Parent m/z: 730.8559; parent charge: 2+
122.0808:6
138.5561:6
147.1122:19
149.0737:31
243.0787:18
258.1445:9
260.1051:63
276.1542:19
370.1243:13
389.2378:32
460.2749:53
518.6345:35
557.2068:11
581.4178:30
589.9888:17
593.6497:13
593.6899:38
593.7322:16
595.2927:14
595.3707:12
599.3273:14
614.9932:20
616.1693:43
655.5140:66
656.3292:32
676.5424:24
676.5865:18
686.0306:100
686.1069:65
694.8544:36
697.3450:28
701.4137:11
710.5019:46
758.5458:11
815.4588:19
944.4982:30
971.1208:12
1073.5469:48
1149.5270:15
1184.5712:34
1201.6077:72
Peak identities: 147.1122 y1 +K; 276.1542 y2 +E; 389.2378 y3 +L; 460.2749 y4 +A; 701.4137 y6 +QL; 815.4588 y7 +N; 944.4982 y8 +E; 1073.5469 y9 +E; 1201.6077 y10 +Q; 260.1051 b2 +MQ; 258.1445 y2-H2O; 1184.5712 y10-NH3; 656.3292 y11-H2O++; 243.0787 b2-NH3
Best candidate: MQQEENQLALEK
Match confidence: very strong
Modified residues: none
Elemental formula: C60H101N17O23S
Theoretical neutral mass: 1459.6977 Da
Precursor error: -0.3 ppm
Bond coverage: 9 of 11
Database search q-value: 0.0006
Neutral mass: 1459.697 Da
Stretches of unproven order: M1-Q2, Q7-L8

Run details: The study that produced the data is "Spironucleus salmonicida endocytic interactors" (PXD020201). organism=Spironucleus salmonicida. Sample details: extract: native anti-HA co-immunoprecipitation eluate. The protease here was trypsin. Measurements were performed with Orbitrap Fusion Lumos as the instrument.